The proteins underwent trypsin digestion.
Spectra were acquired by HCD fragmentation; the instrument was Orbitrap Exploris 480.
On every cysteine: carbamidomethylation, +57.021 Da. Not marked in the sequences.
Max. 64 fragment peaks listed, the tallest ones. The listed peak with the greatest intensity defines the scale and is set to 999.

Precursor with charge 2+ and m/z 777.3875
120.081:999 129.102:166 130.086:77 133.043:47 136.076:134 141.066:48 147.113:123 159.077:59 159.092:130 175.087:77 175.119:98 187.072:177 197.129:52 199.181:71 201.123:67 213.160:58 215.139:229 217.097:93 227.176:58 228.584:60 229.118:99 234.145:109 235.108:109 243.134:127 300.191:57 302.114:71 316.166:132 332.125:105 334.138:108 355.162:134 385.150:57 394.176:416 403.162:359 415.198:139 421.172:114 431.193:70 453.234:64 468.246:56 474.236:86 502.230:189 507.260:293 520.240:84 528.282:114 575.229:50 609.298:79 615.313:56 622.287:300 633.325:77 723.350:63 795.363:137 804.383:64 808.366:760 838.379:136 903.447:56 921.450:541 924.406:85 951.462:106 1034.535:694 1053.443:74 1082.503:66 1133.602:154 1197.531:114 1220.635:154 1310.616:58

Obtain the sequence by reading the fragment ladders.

For the precursor at m/z 777.3875 in charge state 2+, the neutral mass is 1552.760 Da.

y ions read from the C-terminal end; the starting point is water plus a proton (19.018):
y1 147.113: +128.095 = K
y2 234.145: +87.032 = S
y3 394.176: +160.031 = C(+57.02)
y4 507.260: +113.084 = L/I
y5 622.287: +115.027 = D
y6 808.366: +186.079 = W
y7 921.450: +113.084 = L/I
y8 1034.535: +113.085 = L/I
y9 1133.602: +99.067 = V
y10 1220.635: +87.033 = S
Taking the last y ion from MH+ leaves 333.13 = a gap (could be F + W, or M(+15.99) + W, in either order)

b series | from N-terminus | start H+ (1.007):
b? 187.072: +186.065 = a gap (could be W, or A + D, or E + G, in either order)
b? 334.138: +147.066 = F
b? 421.172: +87.034 = S
b? 520.240: +99.068 = V
b? 633.325: +113.085 = L/I

Putting the steps together: [gap 186.065]FSVLLWDLCSK. This is not a full sequence. L = Leu or Ile.

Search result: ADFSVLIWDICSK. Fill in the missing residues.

186.065 = AD (calculated 186.064)
The peptide's calculated mass is 1552.760 Da.

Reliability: 99%
Labelled peaks: imm(F) = 120.081 | y1-H2O+ = 129.102 | y1-NH3+ = 130.086 | imm(C(cam)) = 133.043 | y1+ = 147.113 | a2+ = 159.077 | imm(W) = 159.092 | b2+ = 187.072 | internal LI-CO = 199.181 | internal DI-CO = 201.123 | internal VL = 213.160 | internal FS-H2O = 217.097 | internal LI = 227.176 | internal DI = 229.118 | y2+ = 234.145 | internal FS = 235.108 | internal SVL = 300.191 | internal WD = 302.114 | b3+ = 334.138 | y3+ = 394.176 | b4-H2O+ = 403.162 | internal IWD = 415.198 | b4+ = 421.172 | b5-H2O+ = 502.230 | y4+ = 507.260 | b5+ = 520.240 | internal LIWD = 528.282 | internal WDIC = 575.229 | b6-H2O+ = 615.313 | y5+ = 622.287 | b6+ = 633.325 | y6+ = 808.366 | y7-H2O+ = 903.447 | y7+ = 921.450 | y8+ = 1034.535 | y9+ = 1133.602 | y10+ = 1220.635